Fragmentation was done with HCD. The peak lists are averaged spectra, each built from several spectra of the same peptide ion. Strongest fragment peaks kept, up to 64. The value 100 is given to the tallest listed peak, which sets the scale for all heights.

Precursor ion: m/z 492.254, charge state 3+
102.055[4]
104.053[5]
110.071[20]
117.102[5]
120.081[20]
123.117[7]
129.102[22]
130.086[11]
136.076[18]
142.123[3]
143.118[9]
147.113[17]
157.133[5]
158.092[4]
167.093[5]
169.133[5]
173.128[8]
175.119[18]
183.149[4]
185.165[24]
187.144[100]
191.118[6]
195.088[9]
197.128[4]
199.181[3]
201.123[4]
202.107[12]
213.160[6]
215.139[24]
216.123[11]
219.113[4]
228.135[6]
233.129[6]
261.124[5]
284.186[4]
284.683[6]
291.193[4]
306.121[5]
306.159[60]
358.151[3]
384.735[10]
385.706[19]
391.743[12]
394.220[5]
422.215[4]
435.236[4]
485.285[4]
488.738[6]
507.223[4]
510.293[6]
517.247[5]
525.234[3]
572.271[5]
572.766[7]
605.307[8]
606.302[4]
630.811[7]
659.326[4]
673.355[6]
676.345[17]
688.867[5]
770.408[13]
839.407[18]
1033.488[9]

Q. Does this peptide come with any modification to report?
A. Modifications to report: none.

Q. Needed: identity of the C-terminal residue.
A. Arginine (R)

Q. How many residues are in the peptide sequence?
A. 13 residues.

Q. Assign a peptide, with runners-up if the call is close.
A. TLVQGHYAALDMR
Conf.: very high
Other contenders: nothing close

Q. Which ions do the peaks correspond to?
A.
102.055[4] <unassigned>
104.053[5] <imm(M)>
110.071[20] <imm(H)>
117.102[5] <unassigned>
120.081[20] <unassigned>
123.117[7] <unassigned>
129.102[22] <unassigned>
130.086[11] <unassigned>
136.076[18] <imm(Y)>
142.123[3] <unassigned>
143.118[9] <unassigned>
147.113[17] <unassigned>
157.133[5] <unassigned>
158.092[4] <y(1)-NH3>
167.093[5] <internal GH-CO>
169.133[5] <unassigned>
173.128[8] <unassigned>
175.119[18] <y(1)>
183.149[4] <unassigned>
185.165[24] <internal LV-CO>
187.144[100] <a(2)>
191.118[6] <unassigned>
195.088[9] <internal GH>
197.128[4] <b(2)-H2O>
199.181[3] <unassigned>
201.123[4] <unassigned>
202.107[12] <unassigned>
213.160[6] <internal LV>
215.139[24] <b(2)>
216.123[11] <unassigned>
219.113[4] <unassigned>
228.135[6] <internal VQ>
233.129[6] <unassigned>
261.124[5] <unassigned>
284.186[4] <unassigned>
284.683[6] <unassigned>
291.193[4] <unassigned>
306.121[5] <unassigned>
306.159[60] <y(2)>
358.151[3] <internal GHY>
384.735[10] <unassigned>
385.706[19] <unassigned>
391.743[12] <unassigned>
394.220[5] <unassigned>
422.215[4] <internal VQGH>
435.236[4] <unassigned>
485.285[4] <unassigned>
488.738[6] <y(8)²⁺>
507.223[4] <unassigned>
510.293[6] <unassigned>
517.247[5] <y(9)²⁺>
525.234[3] <unassigned>
572.271[5] <y(10)-H2O²⁺>
572.766[7] <y(10)-NH3²⁺>
605.307[8] <y(5)>
606.302[4] <y(5) 13C>
630.811[7] <y(11)²⁺>
659.326[4] <unassigned>
673.355[6] <unassigned>
676.345[17] <y(6)>
688.867[5] <unassigned>
770.408[13] <unassigned>
839.407[18] <y(7)>
1033.488[9] <y(9)>

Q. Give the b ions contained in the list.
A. b2.

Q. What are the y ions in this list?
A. y1, y2, y5, y6, y7, y8, y9 and y11.